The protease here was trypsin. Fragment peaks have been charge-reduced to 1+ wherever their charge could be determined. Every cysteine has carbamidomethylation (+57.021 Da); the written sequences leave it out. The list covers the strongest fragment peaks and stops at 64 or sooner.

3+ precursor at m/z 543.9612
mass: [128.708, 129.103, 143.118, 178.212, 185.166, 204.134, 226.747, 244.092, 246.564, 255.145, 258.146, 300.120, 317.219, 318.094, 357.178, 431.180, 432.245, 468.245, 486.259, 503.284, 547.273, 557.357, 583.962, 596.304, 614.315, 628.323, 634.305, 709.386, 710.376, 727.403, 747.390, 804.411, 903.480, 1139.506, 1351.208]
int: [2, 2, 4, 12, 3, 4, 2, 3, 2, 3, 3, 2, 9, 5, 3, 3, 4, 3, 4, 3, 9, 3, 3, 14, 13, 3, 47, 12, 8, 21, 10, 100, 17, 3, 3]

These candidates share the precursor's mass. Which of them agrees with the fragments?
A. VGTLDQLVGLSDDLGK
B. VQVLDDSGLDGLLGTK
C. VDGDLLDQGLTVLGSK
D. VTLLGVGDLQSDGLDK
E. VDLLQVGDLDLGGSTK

A, sequence VGTLDQLVGLSDDLGK.

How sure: 0.99
Matched peaks:
- y8, 804.411
- y6, 634.305
- b7, 727.403
- y9, 903.480
- b6-18, 596.304
- b6, 614.315
- b7-18, 709.386
- y7, 747.390
- y3, 317.219
- y5, 547.273
- b7-17, 710.376
- internal SDD, 318.094
- b5, 486.259
- y2, 204.134
- y4, 432.245
- internal DQ, 244.092
- b5-18, 468.245
- b3, 258.146
- internal LSDD, 431.180
- internal LDQ, 357.178
- a2, 129.103